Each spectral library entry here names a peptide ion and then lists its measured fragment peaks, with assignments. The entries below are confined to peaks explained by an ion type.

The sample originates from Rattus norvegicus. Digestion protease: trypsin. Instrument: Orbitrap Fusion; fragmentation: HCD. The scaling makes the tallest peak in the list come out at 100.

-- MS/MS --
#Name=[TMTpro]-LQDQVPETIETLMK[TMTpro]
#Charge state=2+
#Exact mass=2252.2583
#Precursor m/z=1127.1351
187.144	3 int(TI-CO)
199.108	4 int(PE-CO)
215.139	3 int(TI)
227.102	11 int(PE)
244.093	3 int(QD)
305.214	32 whole tag
310.139	16 int(PET-H2O)
326.170	4 int(VPE)
328.150	13 int(PET)
344.181	3 int(ETI)
372.151	4 int(QDQ)
390.303	27 a1
418.298	59 b1
441.234	4 int(PETI)
451.319	53 y1
518.362	4 a2
546.357	24 b2
570.276	6 int(PETIE)
582.360	39 y2
661.383	89 b3
671.324	3 int(PETIET)
695.444	18 y3
761.447	18 a4
772.415	2 b4-NH3
788.437	4 y11-NH3++
789.442	100 b4
796.492	19 y4
860.516	22 a5
870.499	3 b5-H2O
888.510	58 b5
907.524	4 y5-H2O
925.534	13 y5
1038.618	4 y6
1114.606	4 b7
1139.666	5 y7
1347.749	3 y9-H2O
1365.760	22 y9
Confidence: confident

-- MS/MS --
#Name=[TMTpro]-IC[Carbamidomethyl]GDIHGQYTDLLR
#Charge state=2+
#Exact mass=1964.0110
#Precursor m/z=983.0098
157.109	5 y1-H2O
158.092	5 y1-NH3
175.119	59 y1
195.088	4 int(HG)
251.150	6 int(IH)
271.177	6 y2-NH3
288.202	9 y2
305.214	37 whole tag
333.087	11 int(C[Carbamidomethyl]GD)
380.144	4 int(YTD)
390.303	48 a1
401.287	100 y3
418.298	54 b1
436.230	4 int(IHGQ)
499.287	7 y4-NH3
516.314	12 y4
529.275	5 b7++
550.334	4 a2
578.327	8 b2
593.303	8 b8++
617.361	6 y5
635.351	4 b3
750.377	84 b4
780.425	11 y6
782.871	8 b11++
863.461	22 b5
965.504	29 y8
1000.519	8 b6
1102.562	19 y9
1198.626	5 y10-NH3
1215.646	65 y10
1387.691	7 y12
1547.725	21 y13
1564.736	4 b11
Confidence: confident